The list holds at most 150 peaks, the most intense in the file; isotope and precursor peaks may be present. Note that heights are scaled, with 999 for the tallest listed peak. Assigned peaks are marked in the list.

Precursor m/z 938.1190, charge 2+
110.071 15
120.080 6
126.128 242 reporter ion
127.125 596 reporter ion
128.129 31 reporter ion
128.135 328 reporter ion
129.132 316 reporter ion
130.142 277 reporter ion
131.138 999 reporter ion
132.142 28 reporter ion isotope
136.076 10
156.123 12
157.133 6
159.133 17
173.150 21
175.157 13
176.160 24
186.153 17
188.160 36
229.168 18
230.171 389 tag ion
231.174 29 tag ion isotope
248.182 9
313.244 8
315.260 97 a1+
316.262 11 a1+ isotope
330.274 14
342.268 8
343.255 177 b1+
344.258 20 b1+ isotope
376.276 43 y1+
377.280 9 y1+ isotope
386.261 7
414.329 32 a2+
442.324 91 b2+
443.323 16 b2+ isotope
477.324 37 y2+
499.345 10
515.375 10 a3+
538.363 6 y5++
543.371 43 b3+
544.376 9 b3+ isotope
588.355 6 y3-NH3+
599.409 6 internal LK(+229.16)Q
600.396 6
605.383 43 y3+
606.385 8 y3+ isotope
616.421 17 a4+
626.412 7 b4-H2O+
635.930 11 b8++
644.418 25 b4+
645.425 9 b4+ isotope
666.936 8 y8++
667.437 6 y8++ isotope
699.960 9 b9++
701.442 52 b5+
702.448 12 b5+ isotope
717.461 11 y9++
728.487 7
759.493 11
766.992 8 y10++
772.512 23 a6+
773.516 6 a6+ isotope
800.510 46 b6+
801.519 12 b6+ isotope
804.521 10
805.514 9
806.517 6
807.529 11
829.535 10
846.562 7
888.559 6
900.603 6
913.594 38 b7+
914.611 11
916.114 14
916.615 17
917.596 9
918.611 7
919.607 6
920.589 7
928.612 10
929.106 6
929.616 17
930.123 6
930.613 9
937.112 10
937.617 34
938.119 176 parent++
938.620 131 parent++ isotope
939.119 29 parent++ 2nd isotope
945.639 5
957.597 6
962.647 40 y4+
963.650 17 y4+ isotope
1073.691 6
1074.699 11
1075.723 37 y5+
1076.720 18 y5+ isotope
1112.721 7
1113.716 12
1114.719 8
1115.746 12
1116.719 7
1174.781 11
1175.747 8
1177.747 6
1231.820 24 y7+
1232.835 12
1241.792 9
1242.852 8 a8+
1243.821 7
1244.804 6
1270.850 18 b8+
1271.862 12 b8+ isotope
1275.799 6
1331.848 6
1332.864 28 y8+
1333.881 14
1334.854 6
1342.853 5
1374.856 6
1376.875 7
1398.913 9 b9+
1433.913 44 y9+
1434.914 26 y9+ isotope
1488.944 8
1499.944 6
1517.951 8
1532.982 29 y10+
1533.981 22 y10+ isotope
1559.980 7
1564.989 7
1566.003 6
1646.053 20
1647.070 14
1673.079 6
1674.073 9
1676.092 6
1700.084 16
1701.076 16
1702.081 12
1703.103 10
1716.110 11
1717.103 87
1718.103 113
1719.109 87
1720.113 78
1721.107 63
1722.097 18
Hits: {"(+229.16)-LVTTGVLK(+229.16)QTK(+229.16)": 0.99}
PTMs: a TMT 6/10/11-plex tag on the N-terminus, a TMT 6/10/11-plex tag on K8 and a TMT 6/10/11-plex tag on K11
Explained intensity: 79%
Cleavages seen: 10 of 10
Neutral mass: 1874.223 Da
Order taken from the database: none

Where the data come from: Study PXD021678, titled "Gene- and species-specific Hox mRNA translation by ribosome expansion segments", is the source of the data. Sample: Mus musculus. The sample: strain: C3H/10T1/2; material: cell lysate; extract: 4xS1m aptamer RNA pulldown, RNase A eluate. Protein digestion was performed with trypsin. Instrument used: LTQ Orbitrap Elite. Fragmentation used: HCD.